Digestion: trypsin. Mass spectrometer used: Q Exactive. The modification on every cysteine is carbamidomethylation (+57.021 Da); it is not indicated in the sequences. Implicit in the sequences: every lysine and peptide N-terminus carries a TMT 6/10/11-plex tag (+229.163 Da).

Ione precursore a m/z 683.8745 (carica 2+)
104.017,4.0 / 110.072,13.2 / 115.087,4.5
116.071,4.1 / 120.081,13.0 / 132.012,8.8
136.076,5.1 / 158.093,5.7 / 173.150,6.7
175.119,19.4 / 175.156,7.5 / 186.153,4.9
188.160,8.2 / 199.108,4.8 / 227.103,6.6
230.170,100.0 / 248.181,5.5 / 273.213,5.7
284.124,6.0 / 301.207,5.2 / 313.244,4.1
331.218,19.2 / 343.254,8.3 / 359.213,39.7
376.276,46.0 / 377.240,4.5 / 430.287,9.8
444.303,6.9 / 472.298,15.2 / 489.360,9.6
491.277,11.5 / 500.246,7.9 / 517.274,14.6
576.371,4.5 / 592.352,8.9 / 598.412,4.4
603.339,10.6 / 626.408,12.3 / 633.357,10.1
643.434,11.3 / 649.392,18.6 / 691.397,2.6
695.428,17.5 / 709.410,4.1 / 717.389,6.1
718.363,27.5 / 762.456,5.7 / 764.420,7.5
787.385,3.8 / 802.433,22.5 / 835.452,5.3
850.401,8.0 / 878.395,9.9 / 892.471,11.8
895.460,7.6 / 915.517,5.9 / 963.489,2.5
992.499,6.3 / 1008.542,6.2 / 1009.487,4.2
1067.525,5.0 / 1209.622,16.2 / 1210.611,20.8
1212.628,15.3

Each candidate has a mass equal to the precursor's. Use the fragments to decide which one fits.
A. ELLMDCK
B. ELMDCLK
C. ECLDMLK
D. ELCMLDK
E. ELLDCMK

B, which is ELMDCLK. Matches among the b and y ions: 5 for A, 11 for B, 5 for C, 5 for D and 5 for E.

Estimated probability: 99%
Explained peaks: 376.28: y1; 489.36: y2; 649.39: y3; 764.42: y4; 895.46: y5; 1008.54: y6; 359.21: b1; 472.30: b2; 603.34: b3; 718.36: b4; 878.40: b5; 331.22: a1; 444.30: a2; 850.40: a5; 230.17: tag ion